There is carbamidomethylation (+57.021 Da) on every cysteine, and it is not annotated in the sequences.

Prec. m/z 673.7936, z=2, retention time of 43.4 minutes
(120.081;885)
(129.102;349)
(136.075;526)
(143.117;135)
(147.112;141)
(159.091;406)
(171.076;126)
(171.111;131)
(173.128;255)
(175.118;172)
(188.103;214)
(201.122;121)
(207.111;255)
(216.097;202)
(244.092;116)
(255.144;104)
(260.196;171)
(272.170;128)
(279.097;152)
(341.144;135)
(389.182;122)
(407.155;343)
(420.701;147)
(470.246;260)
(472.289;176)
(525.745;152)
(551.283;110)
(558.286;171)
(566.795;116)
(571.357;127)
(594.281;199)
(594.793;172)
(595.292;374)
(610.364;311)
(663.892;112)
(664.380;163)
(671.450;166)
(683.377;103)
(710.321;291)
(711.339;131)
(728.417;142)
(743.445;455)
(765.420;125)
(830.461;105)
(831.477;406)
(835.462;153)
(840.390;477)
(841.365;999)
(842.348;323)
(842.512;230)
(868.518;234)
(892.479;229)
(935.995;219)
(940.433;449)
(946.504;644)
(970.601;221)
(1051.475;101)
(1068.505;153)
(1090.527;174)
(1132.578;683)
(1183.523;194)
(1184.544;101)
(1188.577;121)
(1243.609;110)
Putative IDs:
1. YDQVMDFSWR | 99%
Modified residues: none
Mass error: -2.6 ppm
Share of listed intensity explained: 33%
Backbone bonds with an ion: 7 of 9
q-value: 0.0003
Neutral mass: 1345.573 Da
Order not fixed by the main ion series: F7-W9
Matched peaks:
175.118  y1
595.292  y4
710.321  y5
841.365  y6
940.433  y7
1068.505  y8
1183.523  y9
279.097  b2
407.155  b3
1051.475  y8-NH3
525.745  y8-H2O^2+
120.081  immonium F
136.075  immonium Y
159.091  immonium W

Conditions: The enzyme used for digestion was trypsin. The measurements used LTQ Orbitrap Elite as the mass spectrometer and HCD for fragmentation.